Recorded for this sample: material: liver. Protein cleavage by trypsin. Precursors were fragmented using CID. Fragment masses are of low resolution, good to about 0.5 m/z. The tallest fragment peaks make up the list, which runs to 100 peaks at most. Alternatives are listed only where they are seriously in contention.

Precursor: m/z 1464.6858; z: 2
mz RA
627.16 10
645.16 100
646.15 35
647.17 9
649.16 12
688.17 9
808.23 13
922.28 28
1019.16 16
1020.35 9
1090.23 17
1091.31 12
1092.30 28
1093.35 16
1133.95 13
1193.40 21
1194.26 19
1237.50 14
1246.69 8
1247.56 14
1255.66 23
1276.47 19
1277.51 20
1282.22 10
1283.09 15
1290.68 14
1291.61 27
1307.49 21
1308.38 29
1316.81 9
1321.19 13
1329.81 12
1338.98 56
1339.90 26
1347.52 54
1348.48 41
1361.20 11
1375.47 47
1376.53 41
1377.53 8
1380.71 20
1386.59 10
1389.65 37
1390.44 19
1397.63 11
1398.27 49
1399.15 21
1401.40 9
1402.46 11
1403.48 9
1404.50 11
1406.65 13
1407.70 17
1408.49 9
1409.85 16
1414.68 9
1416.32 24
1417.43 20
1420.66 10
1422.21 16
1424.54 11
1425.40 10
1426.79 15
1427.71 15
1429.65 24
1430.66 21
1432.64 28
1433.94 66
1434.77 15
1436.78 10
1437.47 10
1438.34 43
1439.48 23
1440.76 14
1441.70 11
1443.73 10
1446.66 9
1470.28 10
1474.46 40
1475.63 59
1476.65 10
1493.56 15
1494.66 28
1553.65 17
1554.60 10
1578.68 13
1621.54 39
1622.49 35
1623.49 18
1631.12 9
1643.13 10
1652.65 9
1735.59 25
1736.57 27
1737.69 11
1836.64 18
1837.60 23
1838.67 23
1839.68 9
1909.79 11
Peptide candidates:
* GYSFGHPSSVAGEVVFNTGLGGYPEALTD 0.50
* GYSFGHPSSVAGEVVFNTGLGGYPEAITD 0.50
Precursor neutral mass: 2927.357 Da
Peak identities, taking the likeliest candidate: {"y(6)-H2O": 627.16, "y(6)": 645.16, "y(6) iso1": 646.15, "b(6)": 649.16, "y(7)": 808.23, "y(9)": 922.28, "b(10)": 1019.16, "b(10) iso1": 1020.35, "b(11)": 1090.23, "b(11) iso1": 1091.31, "y(11)": 1092.30, "y(11) iso1": 1093.35, "y(12)": 1193.40, "y(12) iso1": 1194.26, "y(25)(2+)": 1237.50, "b(13)": 1276.47, "y(13)": 1307.49, "b(27)(2+)": 1347.52, "b(14)": 1375.47, "b(14) iso1": 1376.53, "b(28)(2+)": 1398.27, "y(14)-NH3": 1437.47, "b(15)": 1474.46, "y(15)": 1553.65, "y(15) iso1": 1554.60, "b(16)": 1621.54, "b(16) iso1": 1622.49, "y(16)": 1652.65, "b(17)": 1735.59, "b(17) iso1": 1736.57, "b(18)": 1836.64, "b(18) iso1": 1837.60, "y(18)": 1838.67, "y(18) iso1": 1839.68, "y(19)": 1909.79}